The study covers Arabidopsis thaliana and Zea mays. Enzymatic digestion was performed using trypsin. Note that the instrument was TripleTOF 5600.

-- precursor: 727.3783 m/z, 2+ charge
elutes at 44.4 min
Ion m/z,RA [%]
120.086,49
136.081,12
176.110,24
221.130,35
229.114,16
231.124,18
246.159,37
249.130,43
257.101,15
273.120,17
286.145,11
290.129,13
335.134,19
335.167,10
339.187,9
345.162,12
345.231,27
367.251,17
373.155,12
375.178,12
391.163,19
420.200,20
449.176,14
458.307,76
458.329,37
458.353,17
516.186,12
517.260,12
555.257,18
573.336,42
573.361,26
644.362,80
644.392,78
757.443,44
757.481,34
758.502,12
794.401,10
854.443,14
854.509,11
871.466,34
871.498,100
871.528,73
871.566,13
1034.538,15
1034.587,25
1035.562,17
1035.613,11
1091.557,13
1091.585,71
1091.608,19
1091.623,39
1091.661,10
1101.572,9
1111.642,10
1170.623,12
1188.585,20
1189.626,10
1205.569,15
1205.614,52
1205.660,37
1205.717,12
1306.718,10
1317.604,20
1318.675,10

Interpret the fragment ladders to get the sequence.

Neutral precursor mass: 1452.742 Da, from m/z 727.3783 at charge 2+.

y series (read from the C-terminus; start 19.018, water plus a proton):
y2 246.159: +227.141 = possibly A + R, or L/I + N, or Q + V
y3 345.231: +99.072 = V
y4 458.307: +113.076 = L/I
y5 573.336: +115.029 = D
y6 644.362: +71.026 = A
y7 757.443: +113.081 = L/I
y8 871.498: +114.055 = N
y10 1091.585: +220.087 = possibly G + Y
y11 1205.614: +114.029 = N
From the final y ion to the whole peptide (MH+): 248.14 = possibly F + T

b ladder, read from the N-terminal end, beginning with a proton (1.007):
b2 249.130: +248.123 = possibly F + T
b4 420.200: +171.070 = possibly G + N

Between the cleavages of b 420.200 and y 1091.585, by the precursor mass: 57.03 = G
Between the cleavages of b 420.200 and y 871.498, by the precursor mass: 163.06 = Y

Sequence with mass gaps: {248.123}NGYNLADLV{227.141}. L is written for L/I.

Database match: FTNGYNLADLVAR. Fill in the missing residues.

FT weighs 248.116, for the gap of 248.123.
AR weighs 227.138, for the gap of 227.141.
The peptide's calculated mass is 1452.736 Da.

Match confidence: 99%
Fragment ions:
  871.498 y8
  644.362 y6
  458.307 y4
  1091.585 y10
  1205.614 y11
  757.443 y7
  249.130 b2
  573.336 y5
  246.159 y2
  221.130 a2
  345.231 y3
  1034.587 y9
  420.200 b4
  1188.585 y11-17
  335.134 internal-NGY
  273.120 internal-TNG
  229.114 internal-DL
  449.176 internal-NGYN
  854.443 y8-17
  1091.557 b10-18
  345.162 b3-18
  1306.718 y12
  335.167 a3